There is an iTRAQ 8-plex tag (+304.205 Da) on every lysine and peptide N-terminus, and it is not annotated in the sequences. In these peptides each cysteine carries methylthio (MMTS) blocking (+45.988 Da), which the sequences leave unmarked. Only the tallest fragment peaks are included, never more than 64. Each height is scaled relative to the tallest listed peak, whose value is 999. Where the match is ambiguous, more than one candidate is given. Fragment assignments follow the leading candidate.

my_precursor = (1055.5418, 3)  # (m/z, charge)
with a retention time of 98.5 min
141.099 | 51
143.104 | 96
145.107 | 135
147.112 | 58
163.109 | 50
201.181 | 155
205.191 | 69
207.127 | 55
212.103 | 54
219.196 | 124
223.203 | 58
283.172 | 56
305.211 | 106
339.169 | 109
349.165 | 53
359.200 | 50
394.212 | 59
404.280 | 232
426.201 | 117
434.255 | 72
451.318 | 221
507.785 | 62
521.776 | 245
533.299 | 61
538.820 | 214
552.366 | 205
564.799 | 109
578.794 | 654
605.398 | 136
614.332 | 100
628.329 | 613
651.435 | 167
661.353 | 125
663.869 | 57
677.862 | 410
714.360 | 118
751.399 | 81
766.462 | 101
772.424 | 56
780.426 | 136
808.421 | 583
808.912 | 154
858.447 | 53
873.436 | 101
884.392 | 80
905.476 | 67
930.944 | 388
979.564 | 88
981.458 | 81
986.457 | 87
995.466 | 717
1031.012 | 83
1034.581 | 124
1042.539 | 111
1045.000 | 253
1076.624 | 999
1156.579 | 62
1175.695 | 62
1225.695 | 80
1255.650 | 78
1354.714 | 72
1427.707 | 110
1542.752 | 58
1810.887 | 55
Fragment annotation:
mz,ion
995.466,b15++
578.794,b8++
628.329,b9++
808.421,b5
677.862,b10++
930.944,b14++
521.776,b7++
451.318,y1
808.912,b12++
780.426,a5
661.353,b4
426.201,int. PGGVD
1042.539,b7
305.211,whole tag
873.436,b13++
986.457,b15-H2O++
751.399,b11++
1255.650,b9
1354.714,b10
905.476,b6
1175.695,y9
1156.579,b8
533.299,b2
1810.887,y14
212.103,int. PGG
Rank 1: NNAGFPHNVVFDEDEIPGGVDVSK
ID confidence: very strong
Modified residues: only the fixed ones
Molecular formula: C126[13C]14H214N36[15N]2O45
Calculated monoisotopic mass: 3163.6036 Da
Mass error: +0.0 ppm
Cleavages seen: 14 of 23
From protein: Plastocyanin (LLUT_LOCUS29755, A0AAV1Y4J8)
Position in protein: 99-122

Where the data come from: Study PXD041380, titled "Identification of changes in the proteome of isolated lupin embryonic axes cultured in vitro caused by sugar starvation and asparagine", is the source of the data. Species listed for the study: Lupinus albus and Lupinus mutabilis. Experimental condition: material: embryonic axes; time: 96 h in vitro culture; medium: Heller medium. The sample was digested using trypsin. Data were collected on Q Exactive.